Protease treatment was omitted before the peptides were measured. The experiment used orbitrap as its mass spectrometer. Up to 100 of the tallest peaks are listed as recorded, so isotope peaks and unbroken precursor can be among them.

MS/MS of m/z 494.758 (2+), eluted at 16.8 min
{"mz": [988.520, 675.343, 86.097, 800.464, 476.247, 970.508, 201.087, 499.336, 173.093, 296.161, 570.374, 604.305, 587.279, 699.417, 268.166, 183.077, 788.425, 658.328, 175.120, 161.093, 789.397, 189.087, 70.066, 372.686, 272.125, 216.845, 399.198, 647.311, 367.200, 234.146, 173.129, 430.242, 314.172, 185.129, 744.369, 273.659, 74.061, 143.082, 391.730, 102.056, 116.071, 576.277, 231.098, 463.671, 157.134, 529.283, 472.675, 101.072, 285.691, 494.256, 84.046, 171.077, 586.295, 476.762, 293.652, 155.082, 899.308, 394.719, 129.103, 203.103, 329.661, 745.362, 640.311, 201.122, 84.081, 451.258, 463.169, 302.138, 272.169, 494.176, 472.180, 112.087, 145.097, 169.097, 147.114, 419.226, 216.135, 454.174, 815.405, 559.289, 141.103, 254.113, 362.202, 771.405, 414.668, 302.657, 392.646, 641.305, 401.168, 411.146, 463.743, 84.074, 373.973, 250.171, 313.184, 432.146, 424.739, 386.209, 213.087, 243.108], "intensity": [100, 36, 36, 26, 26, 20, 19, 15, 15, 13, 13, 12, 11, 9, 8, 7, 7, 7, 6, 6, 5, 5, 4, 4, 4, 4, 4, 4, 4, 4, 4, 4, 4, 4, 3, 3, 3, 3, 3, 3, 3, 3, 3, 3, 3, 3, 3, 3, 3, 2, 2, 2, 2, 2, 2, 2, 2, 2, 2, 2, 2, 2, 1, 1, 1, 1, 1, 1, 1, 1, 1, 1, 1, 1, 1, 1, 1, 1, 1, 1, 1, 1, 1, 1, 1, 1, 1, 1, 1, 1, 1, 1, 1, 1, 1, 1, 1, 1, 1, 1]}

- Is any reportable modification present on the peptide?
  None.

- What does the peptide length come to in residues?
  Number of residues: 10.

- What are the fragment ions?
    147.114 y1
  234.146 y2
  362.202 y3
  419.226 y4
  476.247 y5
  604.305 y6
  302.657 y6²⁺
  675.343 y7
  788.425 y8
  394.719 y8²⁺
  201.087 b2
  314.172 b3
  129.103 y1-H2O
  216.135 y2-H2O
  586.295 y6-H2O
  587.279 y6-NH3
  293.652 y6-H2O²⁺
  329.661 y7-NH3²⁺
  771.405 y8-NH3
  183.077 b2-H2O
  296.161 b3-H2O
  367.200 b4-H2O
  102.056 a1
  173.093 a2
  157.134 internal-AI-CO
  185.129 internal-AI
  243.108 internal-QGG
  84.046 imm. E-H2O
  84.081 imm. K-NH3
  86.097 imm. L/I
  101.072 imm. Q

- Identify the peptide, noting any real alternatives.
  EAIAQGGQSK (confidence 99%)
Likely interfering peptide: STTEAPVKR [z=2] - y1 175.120, b2 189.087, y4 499.336, y5 570.374, y6 699.417, y7 800.464